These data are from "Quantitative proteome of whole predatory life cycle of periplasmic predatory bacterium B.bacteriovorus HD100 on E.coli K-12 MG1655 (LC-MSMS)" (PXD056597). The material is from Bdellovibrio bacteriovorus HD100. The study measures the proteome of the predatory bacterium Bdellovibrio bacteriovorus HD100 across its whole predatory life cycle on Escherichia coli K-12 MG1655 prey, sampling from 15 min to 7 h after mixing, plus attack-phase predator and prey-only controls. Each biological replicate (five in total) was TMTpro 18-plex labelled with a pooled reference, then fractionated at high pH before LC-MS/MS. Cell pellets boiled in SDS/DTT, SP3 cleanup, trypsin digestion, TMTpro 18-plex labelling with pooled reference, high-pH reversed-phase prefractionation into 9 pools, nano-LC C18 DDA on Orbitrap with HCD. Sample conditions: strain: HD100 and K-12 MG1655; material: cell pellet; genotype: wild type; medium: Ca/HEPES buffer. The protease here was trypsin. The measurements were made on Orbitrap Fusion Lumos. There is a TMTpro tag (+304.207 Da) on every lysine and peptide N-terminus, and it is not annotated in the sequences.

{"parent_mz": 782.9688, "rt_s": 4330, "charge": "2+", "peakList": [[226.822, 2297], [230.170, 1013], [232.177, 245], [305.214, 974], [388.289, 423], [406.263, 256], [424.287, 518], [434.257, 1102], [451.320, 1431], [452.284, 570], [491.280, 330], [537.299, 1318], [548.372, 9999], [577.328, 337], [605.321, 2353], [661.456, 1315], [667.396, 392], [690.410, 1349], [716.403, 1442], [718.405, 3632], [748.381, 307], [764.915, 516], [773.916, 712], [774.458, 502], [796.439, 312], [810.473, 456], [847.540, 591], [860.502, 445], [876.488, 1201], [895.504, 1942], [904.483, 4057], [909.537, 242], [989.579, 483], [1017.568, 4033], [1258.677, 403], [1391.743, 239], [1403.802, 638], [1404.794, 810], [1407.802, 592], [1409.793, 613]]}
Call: EGNIWIPK (0.99)
Calculated mass: 1563.9270 Da
Precursor mass error: -2.5 ppm
Bonds covered: 7 of 7
From protein: Peptidase C1A papain C-terminal domain-containing protein (Bd3247, Q6MIB8)
Protein positions: 401-408
Observed mass: 1563.923 Da
Order not shown by the fragments: none
Fragment matches: {"305.21": "cleaved tag", "406.26": "a_1", "434.26": "b_1", "451.32": "y_1", "491.28": "b_2", "548.37": "y_2", "577.33": "a_3", "605.32": "b_3", "661.46": "y_3", "690.41": "a_4", "718.41": "b_4", "774.46": "p-NH3++", "847.54": "y_4", "876.49": "a_5", "904.48": "b_5", "989.58": "a_6", "1017.57": "b_6"}